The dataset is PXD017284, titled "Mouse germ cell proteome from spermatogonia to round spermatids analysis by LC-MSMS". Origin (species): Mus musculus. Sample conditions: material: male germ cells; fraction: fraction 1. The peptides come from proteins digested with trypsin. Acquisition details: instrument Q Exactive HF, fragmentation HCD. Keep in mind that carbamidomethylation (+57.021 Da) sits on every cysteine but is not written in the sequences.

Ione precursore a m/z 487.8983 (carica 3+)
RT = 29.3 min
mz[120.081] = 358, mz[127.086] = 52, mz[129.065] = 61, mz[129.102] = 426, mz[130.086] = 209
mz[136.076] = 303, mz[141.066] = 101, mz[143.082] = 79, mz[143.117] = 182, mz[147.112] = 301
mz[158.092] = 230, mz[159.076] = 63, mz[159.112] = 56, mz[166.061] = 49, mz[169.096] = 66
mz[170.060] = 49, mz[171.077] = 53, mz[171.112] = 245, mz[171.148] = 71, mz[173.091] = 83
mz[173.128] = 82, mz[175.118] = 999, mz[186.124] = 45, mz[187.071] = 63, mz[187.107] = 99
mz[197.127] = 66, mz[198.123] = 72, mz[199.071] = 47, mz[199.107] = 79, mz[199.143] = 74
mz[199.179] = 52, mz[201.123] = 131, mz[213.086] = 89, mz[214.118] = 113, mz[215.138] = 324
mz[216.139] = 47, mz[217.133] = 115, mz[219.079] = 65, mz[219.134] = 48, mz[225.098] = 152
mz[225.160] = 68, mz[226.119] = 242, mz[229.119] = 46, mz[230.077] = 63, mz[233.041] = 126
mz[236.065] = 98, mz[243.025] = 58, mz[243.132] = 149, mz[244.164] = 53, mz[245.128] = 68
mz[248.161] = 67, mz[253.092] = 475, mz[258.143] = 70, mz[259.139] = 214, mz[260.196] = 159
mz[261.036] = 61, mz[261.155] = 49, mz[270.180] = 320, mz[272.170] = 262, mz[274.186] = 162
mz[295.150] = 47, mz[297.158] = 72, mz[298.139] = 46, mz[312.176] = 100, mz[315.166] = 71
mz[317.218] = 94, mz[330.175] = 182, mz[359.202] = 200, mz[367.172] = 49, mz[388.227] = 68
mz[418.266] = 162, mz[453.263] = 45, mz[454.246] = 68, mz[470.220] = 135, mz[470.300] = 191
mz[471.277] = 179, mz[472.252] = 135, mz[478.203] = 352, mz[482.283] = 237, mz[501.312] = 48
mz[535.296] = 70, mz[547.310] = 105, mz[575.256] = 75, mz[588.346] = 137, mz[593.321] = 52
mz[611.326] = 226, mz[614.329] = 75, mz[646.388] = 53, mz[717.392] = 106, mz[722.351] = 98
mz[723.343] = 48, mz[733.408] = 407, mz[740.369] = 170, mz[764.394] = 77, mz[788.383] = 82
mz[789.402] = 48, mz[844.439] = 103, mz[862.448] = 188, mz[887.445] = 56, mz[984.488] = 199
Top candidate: DHPQPFEEGLHR (prob. 99%)
PTMs: none | Chemical formula: C64H92N20O20 | Theoretical neutral mass: 1460.6797 Da | Precursor mass error: -4.5 ppm | Cleavages seen: 8 of 11 | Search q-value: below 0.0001 | Organism: Mus musculus | Precursor neutral mass: 1460.673 Da | Stretches of unproven order: D1-H2, P3-Q4, G9-L10
Assignments:
- y1, 175.12
- y2, 312.18
- y4, 482.28
- y5, 611.33
- y6, 740.37
- y8, 984.49
- b2, 253.09
- b4, 478.20
- b5, 575.26
- y1-NH3, 158.09
- y2-NH3, 295.15
- y5-H2O++, 297.16
- y6-H2O, 722.35
- y6-NH3, 723.34
- a2, 225.10
- immonium F, 120.08